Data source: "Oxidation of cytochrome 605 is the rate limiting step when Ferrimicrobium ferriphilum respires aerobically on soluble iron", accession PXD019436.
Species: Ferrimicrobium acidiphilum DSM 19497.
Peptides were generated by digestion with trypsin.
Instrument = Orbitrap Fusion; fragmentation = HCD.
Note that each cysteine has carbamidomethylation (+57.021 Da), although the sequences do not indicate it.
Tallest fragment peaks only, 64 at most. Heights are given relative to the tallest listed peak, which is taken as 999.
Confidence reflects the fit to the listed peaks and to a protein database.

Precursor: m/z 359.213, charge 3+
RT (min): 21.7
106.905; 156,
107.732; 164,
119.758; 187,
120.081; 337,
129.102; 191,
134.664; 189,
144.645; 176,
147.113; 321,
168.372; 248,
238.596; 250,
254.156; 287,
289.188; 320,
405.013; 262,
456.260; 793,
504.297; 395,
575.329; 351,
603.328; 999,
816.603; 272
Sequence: LRGEFIAAAK
Confidence: highly likely, 90%
Modified residues: none; Explained intensity: 56%; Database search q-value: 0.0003; Protein: Pup--protein ligase (pafA, A0A0D8FXC5); Taxon: Ferrimicrobium acidiphilum; Neutral mass: 1074.617 Da
Assigned peaks:
y1: 147.113
y3: 289.188
b4: 456.260
b5: 603.328
y1-18: 129.102
a5: 575.329
imm F: 120.081